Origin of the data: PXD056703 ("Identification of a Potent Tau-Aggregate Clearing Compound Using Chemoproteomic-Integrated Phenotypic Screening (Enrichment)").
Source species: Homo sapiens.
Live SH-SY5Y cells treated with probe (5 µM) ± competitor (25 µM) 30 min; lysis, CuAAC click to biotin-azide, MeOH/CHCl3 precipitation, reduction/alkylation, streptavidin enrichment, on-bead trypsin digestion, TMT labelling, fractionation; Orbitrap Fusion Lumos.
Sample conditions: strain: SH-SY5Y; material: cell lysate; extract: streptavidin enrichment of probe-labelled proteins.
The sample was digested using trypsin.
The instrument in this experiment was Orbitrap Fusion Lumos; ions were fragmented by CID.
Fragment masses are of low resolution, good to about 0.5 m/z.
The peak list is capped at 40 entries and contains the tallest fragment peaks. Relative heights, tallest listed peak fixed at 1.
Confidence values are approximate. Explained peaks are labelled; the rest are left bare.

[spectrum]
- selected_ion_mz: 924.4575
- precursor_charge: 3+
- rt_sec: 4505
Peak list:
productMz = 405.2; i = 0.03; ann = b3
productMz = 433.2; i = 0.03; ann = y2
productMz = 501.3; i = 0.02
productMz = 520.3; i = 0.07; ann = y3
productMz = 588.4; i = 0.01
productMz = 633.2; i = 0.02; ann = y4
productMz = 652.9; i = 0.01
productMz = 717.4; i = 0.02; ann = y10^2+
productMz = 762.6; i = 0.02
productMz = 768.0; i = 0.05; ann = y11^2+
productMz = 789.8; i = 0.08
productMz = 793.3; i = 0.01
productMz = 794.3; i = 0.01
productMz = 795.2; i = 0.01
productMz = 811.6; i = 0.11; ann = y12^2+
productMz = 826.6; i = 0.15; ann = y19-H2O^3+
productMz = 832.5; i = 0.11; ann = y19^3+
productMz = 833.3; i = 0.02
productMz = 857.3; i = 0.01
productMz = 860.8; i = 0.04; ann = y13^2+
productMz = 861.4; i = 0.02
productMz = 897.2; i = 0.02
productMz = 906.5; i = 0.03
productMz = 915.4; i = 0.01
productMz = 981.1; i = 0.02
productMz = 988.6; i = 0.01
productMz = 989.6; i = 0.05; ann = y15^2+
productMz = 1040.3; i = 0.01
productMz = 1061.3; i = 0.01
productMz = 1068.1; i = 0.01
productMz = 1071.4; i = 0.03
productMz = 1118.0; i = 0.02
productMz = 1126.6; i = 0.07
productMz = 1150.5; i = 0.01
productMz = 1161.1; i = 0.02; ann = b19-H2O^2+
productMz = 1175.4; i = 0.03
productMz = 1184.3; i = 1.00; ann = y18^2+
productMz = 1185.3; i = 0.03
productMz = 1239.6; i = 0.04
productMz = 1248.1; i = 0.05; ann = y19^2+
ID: LYQPEYQEVSTEEQREEISGK[+229.1629]
Conf.: almost certain, 99%
Modified residues: a TMT 6/10/11-plex tag on K21 | Formula: C117[13C]4H188N29[15N]O44 | Calculated monoisotopic mass: 2770.3500 Da | Error: +0.2 ppm | Protein's organism: Homo sapiens